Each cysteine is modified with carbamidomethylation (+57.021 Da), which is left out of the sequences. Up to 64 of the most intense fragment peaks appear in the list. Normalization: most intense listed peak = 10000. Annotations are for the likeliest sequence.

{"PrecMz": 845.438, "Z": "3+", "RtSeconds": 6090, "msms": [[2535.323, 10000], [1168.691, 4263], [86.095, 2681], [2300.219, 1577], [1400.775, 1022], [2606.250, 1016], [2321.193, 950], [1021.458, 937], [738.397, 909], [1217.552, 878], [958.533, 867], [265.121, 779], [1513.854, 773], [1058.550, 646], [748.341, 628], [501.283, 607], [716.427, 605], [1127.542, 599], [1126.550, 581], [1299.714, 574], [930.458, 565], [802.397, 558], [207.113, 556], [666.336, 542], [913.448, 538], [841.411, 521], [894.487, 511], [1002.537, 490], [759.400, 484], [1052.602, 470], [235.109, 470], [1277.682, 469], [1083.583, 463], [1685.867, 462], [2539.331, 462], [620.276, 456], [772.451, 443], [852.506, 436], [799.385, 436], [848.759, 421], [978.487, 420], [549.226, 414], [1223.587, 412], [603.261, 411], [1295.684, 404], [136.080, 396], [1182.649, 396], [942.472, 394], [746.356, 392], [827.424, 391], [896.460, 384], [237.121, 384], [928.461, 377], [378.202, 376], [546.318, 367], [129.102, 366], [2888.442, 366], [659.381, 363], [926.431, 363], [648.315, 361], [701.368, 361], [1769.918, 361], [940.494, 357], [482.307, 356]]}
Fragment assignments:
- y5, 546.318
- y7 +GL, 716.427
- y11, 1168.691
- y12 +M, 1299.714
- y13 +T, 1400.775
- y14 +L, 1513.854
- y21, 2300.219
- b2 +AY, 235.109
- b5 +GQE, 549.226
- b6 +A, 620.276
- b7 +Q, 748.341
- b9 +CI, 1021.458
- y1-H2O, 129.102
- b11-H2O, 1217.552
- a2, 207.113
- Imm-L/I, 86.095
Possible peptides:
1. AYGQEAQCILTMPLLEGLDGVKK - probable, 90%
PTMs: only the fixed ones | Calculated mass: 2533.2920 Da | Explained intensity: 33% | Backbone bonds with an ion: 10 of 22 | Protein's organism: Pseudomonas fluorescens | Order taken from the database: A1-Y2, G3-E5, C8-I9, P13-E16, G17-L18, D19-K23

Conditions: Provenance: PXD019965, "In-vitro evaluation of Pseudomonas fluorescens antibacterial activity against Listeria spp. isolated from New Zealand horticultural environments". The sample was sourced from Pseudomonas fluorescens. Conditions of this sample: material: cells; medium: BHI broth; time: 24 h growth; extract: whole-cell lysate, tryptic digest. Proteins were cut into peptides with trypsin. The experiment used TripleTOF 6600 as its mass spectrometer.